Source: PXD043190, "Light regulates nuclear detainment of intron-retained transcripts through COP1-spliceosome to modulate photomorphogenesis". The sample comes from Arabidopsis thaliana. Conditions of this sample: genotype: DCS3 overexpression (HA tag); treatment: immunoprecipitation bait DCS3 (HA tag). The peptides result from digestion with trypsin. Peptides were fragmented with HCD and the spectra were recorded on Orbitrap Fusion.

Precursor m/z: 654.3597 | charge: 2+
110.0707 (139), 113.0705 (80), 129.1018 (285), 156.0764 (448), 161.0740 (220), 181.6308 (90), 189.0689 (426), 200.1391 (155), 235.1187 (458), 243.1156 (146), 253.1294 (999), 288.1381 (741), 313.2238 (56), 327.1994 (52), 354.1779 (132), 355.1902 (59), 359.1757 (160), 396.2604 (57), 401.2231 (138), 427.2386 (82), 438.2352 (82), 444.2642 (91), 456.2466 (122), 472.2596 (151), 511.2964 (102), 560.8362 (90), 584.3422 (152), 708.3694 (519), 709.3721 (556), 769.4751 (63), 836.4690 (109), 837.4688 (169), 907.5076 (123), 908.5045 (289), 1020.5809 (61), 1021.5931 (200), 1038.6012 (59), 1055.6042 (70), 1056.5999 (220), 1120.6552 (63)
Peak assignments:
y1 156.0764
y2 253.1294
y3 354.1779
y7 708.3694
y8 836.4690
y9 907.5076
y10 1020.5809
b2 189.0689
b3 288.1381
b4 401.2231
b5 472.2596
b11 1055.6042
y2-H2O 235.1187
a2 161.0740
a5 444.2642
int. AK 200.1391
int. LAK 313.2238
int. PGSIT 456.2466
immonium H 110.0707
Interpretation: GMVLAKPGSITPH - very high, 99%
Molecular formula: C58H98N16O16S | Monoisotopic mass: 1306.7067 Da | Precursor mass error: -1.4 ppm | Neutral mass: 1306.705 Da | Order not fixed by the main ion series: G1-M2, P7-I10